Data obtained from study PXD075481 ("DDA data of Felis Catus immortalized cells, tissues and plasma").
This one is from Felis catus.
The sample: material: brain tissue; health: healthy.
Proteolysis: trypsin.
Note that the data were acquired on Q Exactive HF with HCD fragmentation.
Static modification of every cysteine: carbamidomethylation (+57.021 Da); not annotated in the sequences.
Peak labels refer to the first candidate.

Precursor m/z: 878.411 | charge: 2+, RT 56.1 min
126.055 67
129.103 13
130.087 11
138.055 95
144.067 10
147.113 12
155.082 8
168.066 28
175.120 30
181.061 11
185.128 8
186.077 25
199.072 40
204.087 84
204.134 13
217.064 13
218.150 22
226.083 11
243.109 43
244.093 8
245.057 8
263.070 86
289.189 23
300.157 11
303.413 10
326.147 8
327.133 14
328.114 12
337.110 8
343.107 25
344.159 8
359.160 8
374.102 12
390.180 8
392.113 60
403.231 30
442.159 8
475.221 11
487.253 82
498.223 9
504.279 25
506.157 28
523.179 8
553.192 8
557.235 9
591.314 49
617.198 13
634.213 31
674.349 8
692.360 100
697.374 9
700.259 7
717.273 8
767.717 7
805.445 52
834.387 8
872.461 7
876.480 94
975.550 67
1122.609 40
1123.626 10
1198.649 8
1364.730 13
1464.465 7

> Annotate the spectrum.
147.113: y1 +K, 218.150: y2 +A, 289.189: y3 +A, 403.231: y4 +N, 504.279: y5 +T, 591.314: y6 +S, 692.360: y7 +T, 805.445: y8 +I, 876.480: y9 +A, 975.550: y10 +V, 1122.609: y11 +F, 1364.730: y13 +NQ, 263.070: b2 +M[+15.9949]D, 392.113: b3 +E, 506.157: b4 +N, 634.213: b5 +Q, 129.103: y1-H2O, 130.087: y1-NH3, 487.253: y5-NH3, 674.349: y7-H2O, 199.072: b2-CH4SO, 245.057: b2-H2O, 328.114: b3-CH4SO, 374.102: b3-H2O, 442.159: b4-CH4SO, 185.128: internal AI, 226.083: internal EN-H2O, 243.109: internal NQ, 244.093: internal EN, 390.180: internal NQF

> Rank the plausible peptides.
* M[+15.9949]DENQFVAITSTNAAK - very strong

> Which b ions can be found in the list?
b2, b3, b4 and b5.

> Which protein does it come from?
Amidohydrolase-related domain-containing protein (CRMP1, A0ABI7Y6J8), residues 489 to 504.